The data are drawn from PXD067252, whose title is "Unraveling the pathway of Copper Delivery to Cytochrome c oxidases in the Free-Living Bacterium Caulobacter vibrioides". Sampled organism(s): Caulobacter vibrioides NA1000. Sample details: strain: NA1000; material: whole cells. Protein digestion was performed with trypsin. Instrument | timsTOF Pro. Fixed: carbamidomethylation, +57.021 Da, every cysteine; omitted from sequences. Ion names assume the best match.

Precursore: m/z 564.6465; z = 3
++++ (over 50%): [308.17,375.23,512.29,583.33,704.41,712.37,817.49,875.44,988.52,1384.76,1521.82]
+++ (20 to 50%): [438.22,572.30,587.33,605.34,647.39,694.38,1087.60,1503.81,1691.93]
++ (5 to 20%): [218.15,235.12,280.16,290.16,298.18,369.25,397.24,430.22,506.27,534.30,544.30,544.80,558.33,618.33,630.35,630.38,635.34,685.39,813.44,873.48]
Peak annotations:
internal HP	235.12
b3-H2O	290.16
internal PTV	298.18
b3	308.17
y3	375.23
internal PTVV	397.24
y7++	438.22
b5	506.27
y4	512.29
y9++	544.30
y5	583.33
b6-H2O	587.33
b6	605.34
b7	704.41
y6	712.37
b8	817.49
y7	875.44
y8	988.52
y9	1087.60
y12	1384.76
y13-H2O	1503.81
y13	1521.82
precursor	1691.93
Interpretation: AVHPTVVLYEAHSIR 0.99
Chemical formula: C77H122N22O21
Error: +1.3 ppm
Organism: Caulobacter vibrioides
Neutral mass: 1690.918 Da
Order not fixed by the main ion series: A1-V2, P4-T5, S13-R15